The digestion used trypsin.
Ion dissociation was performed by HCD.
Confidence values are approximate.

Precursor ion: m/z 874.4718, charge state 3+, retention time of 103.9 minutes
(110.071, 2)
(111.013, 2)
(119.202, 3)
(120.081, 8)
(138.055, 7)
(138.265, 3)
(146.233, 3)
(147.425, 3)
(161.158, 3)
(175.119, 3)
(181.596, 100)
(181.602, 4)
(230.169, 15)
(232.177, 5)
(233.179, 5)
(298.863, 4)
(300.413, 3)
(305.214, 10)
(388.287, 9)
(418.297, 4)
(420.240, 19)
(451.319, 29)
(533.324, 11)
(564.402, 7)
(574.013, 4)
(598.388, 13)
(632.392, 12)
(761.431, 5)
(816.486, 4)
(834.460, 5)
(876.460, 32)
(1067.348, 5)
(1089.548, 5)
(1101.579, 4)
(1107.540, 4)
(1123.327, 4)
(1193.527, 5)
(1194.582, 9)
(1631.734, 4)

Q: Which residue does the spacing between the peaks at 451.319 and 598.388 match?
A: They sit 147.069 apart, and that matches phenylalanine (F) (residue mass 147.068).

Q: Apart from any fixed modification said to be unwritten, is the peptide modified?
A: Yes. The peptide carries the following: a TMTpro tag on the N-terminus, a TMTpro tag on K8, phosphorylation on Y10 and a TMTpro tag on K13.

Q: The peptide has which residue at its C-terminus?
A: Lysine [K].

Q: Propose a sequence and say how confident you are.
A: [+304.2071]-DIVEDPDK[+304.2071]FY[+79.9663]IFK[+304.2071] (99%)

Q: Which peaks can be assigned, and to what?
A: 451.319 = y1 +K[+304.2071] | 598.388 = y2 +F | 420.240 = b1 +[+304.2071]-D | 533.324 = b2 +I | 632.392 = b3 +V | 761.431 = b4 +E | 876.460 = b5 +D | 834.460 = b9++ | 120.081 = imm. F | 305.214 = whole tag

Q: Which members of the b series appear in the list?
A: b1, b2, b3, b4, b5 and b9.

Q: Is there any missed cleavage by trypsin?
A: Total missed: 1 (after K8).